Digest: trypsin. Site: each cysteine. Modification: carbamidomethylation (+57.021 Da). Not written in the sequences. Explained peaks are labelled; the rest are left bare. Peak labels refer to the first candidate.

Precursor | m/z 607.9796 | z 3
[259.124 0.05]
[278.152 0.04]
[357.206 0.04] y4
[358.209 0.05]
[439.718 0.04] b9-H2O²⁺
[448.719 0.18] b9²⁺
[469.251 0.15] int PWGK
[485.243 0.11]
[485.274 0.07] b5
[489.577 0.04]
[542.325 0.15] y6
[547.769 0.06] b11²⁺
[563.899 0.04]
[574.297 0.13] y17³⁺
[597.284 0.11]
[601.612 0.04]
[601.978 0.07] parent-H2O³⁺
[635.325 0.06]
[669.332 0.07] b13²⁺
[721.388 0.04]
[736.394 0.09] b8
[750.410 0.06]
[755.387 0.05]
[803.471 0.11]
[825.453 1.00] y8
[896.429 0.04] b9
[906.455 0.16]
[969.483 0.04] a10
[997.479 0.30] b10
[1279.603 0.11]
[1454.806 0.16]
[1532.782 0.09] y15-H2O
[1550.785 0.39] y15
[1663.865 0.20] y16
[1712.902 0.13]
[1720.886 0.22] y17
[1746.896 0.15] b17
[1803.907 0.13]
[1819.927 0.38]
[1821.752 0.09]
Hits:
1) TGIGRPGPCTPWGKPALG, 0.99
Explained intensity: 64%
Cleavages seen: 12 of 17
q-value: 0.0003
Observed mass: 1820.917 Da
Peptide ends: one end was not made by the enzyme
Stretches of unproven order: G4-R5, P6-P8, P15-L17